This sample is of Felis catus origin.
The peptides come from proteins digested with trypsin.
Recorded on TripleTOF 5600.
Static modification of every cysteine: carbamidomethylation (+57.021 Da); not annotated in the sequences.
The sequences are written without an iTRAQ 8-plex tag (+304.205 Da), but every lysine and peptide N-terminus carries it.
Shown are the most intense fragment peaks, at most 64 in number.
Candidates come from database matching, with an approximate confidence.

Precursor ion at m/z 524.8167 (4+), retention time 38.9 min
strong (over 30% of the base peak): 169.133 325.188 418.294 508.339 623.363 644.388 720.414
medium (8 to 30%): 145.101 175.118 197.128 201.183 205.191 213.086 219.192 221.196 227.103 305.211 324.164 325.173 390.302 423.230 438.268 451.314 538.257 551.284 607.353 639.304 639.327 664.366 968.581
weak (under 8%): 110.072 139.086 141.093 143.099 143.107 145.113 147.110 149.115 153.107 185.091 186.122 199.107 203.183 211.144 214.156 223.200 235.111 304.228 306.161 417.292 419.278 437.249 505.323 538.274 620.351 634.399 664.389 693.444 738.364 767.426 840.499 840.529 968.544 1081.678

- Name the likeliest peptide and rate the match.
  IPEPVQLPVVPDGK
Estimated confidence: almost certain

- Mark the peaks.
  305.211 is whole tag, 325.188 is internal-PVQ, 390.302 is a1, 418.294 is b1, 438.268 is internal-PVQL, 451.314 is y1, 508.339 is y2, 623.363 is y3, 644.388 is b3, 664.366 is internal-PEPVQL, 720.414 is y4, 840.499 is b5